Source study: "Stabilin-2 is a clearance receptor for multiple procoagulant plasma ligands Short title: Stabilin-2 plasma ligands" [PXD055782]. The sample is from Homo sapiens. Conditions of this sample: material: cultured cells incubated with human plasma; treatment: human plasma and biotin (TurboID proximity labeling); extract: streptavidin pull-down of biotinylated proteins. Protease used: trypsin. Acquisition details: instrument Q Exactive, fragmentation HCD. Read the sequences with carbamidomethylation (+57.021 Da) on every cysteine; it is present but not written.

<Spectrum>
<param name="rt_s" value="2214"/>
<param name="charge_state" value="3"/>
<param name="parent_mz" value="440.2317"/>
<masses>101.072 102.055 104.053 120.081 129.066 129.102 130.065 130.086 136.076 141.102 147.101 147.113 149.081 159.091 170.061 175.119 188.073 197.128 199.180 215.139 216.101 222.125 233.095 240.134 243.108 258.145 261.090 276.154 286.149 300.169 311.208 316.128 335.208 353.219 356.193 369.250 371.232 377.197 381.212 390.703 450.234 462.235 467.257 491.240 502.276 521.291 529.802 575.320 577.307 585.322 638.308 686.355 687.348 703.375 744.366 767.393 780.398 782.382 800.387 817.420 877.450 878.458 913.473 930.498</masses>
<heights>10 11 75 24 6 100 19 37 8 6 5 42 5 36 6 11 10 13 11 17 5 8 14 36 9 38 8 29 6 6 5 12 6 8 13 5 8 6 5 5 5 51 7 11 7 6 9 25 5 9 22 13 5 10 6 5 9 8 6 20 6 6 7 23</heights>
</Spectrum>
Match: MEKLNQLWEK, probability 0.99
PTMs: none
Formula: C59H95N15O17S
Calculated mass: 1317.6751 Da
Share of listed intensity explained: 65%
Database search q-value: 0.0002
Protein: Alpha-2-macroglobulin receptor-associated protein (LRPAP1, P30533)
Residues: 56-65
Species: Homo sapiens
Explained peaks: 101.072 -> Q immonium | 102.055 -> E immonium | 104.053 -> M immonium | 129.102 -> y1-H2O | 130.086 -> y1-NH3 | 147.113 -> y1 | 159.091 -> W immonium | 233.095 -> a2 | 243.108 -> internal NQ | 258.145 -> y2-H2O | 261.090 -> b2 | 276.154 -> y2 | 300.169 -> internal LW | 316.128 -> internal WE | 356.193 -> internal LNQ | 462.235 -> y3 | 502.276 -> b4 | 521.291 -> y8-NH3^2 | 529.802 -> y8^2 | 575.320 -> y4 | 585.322 -> y9-H2O^2 | 686.355 -> y5-NH3 | 703.375 -> y5 | 744.366 -> b6 | 800.387 -> y6-NH3 | 817.420 -> y6 | 913.473 -> y7-NH3 | 930.498 -> y7